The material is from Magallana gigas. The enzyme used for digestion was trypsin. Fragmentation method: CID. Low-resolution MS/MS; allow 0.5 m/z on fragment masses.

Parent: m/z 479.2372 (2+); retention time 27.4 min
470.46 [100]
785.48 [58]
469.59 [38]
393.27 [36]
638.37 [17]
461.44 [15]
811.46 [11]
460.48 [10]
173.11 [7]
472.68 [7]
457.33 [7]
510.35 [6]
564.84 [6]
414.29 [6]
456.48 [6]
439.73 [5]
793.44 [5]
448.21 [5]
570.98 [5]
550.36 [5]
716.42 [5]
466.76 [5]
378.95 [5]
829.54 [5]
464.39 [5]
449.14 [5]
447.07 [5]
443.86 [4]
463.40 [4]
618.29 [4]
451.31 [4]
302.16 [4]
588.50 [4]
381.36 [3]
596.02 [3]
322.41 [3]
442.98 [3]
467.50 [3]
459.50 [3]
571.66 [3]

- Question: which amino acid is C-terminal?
  Lysine (K).

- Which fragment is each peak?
  y3 +YAK 381.36
y4 +E 510.35
y5 +Q 638.37
y6 +F 785.48
y6++ 393.27
y7++ +T 443.86
b2 +AT 173.11
b4 +FQ 448.21
b7 +EYA 811.46
b3-H2O 302.16
b7-H2O 793.44
precursor-H2O++ 470.46

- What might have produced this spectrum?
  {"ATFQEYAK": 0.99}

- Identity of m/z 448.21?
  The annotation at m/z 448.21 is b4, which stands for the first 4 residues (ATFQ), charge 1+.

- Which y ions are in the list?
  y3, y4, y5, y6 and y7.

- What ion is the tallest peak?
  m/z: 470.46 | Ion: precursor-H2O++ | Description: the whole peptide after loss of water

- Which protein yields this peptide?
  Annexin (A0A8W8NM74), residues 985 to 992 (shared; other genes: 2).